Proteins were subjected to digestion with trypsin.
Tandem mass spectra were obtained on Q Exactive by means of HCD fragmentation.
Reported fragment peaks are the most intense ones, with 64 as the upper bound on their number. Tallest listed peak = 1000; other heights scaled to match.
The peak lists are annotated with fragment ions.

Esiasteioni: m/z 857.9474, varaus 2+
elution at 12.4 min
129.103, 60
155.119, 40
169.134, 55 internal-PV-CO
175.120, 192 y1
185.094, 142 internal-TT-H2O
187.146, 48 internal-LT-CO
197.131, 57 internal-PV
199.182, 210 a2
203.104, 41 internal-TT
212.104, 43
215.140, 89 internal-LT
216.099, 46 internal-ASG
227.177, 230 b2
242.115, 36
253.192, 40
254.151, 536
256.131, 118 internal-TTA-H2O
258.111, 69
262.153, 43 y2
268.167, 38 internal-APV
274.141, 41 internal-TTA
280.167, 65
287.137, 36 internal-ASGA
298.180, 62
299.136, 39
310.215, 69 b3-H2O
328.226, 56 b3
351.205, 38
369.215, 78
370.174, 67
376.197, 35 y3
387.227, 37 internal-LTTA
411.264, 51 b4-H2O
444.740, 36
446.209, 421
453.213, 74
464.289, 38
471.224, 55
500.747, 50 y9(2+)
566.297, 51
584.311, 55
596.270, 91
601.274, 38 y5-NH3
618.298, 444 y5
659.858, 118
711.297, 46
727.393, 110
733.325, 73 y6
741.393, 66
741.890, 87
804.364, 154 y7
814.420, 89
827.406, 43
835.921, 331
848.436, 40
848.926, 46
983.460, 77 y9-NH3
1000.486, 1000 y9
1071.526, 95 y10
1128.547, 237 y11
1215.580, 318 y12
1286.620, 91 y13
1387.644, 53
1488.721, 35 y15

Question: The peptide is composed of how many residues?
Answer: The peptide is 17 residues long.

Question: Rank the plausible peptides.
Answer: ILTTASGAPVADNQNSR
Reliability: highly likely, 90%